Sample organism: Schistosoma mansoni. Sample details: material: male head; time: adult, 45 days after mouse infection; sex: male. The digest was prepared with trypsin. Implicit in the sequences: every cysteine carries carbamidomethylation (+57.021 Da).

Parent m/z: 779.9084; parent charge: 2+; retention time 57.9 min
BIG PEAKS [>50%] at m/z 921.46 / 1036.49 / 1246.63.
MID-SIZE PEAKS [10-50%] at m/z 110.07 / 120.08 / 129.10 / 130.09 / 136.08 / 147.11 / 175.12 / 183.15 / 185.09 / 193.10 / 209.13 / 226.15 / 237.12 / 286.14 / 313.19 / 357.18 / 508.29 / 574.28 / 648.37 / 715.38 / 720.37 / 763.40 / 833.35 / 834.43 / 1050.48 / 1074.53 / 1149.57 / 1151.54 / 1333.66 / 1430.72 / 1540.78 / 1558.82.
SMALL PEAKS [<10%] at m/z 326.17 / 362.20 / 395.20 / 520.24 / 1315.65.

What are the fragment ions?
175.12,y1
185.09,internal-PS
209.13,b2-NH3
226.15,b2
286.14,internal-ADV
313.19,b3
326.17,internal-PID
648.37,y6
763.40,y7
834.43,y8
921.46,y9
1036.49,y10
1149.57,y11
1246.63,y12
1315.65,y13-H2O
1333.66,y13
1430.72,y14

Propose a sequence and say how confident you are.
KPSPIDSADVSSLSR
Confidence: 0.99

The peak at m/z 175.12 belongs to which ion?
The peak at m/z 175.12 is assigned to y1, which represents the last residue (R), charge 1+.

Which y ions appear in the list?
y1, y6, y7, y8, y9, y10, y11, y12, y13 and y14.